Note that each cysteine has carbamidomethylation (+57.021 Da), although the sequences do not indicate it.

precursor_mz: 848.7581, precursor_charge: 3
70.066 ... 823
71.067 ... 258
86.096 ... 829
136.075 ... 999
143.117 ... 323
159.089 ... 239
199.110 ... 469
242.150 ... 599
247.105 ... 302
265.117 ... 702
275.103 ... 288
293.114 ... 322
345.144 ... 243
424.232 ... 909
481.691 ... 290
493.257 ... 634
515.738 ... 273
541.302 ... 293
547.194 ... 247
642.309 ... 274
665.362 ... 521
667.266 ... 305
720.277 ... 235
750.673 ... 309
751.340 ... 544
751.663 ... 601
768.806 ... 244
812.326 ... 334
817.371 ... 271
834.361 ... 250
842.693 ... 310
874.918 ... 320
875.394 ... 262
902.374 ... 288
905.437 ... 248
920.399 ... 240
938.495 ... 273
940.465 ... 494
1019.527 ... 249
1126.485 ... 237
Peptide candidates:
1. GIALFYPLSSQEYDLPTGVATSSK (about even)
Measured neutral mass: 2543.252 Da
Interpreted peaks: 70.066 -> imm(P); 86.096 -> imm(L/I); 136.075 -> imm(Y); 143.117 -> a2; 242.150 -> b3; 424.232 -> y9++; 493.257 -> y5; 642.309 -> internal-PLSSQE; 665.362 -> b6; 940.465 -> y18++

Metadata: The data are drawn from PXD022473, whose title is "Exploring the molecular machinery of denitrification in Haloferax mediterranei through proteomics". Sample organism: Haloferax mediterranei ATCC 33500. Sample details: strain: R-4 (ATCC 33500); material: membrane fraction (detergent micelles); genotype: wild type; treatment: anaerobic with 50 mM nitrate (denitrifying); time: 6 days anaerobic incubation; medium: 20% salt water with 0.5% yeast extract; extract: Triton X-100 solubilised membrane proteins; method: reversed-phase peptide LC, positive ESI QTOF, Auto MS/MS. The digestion used trypsin. The method of fragmentation was CID.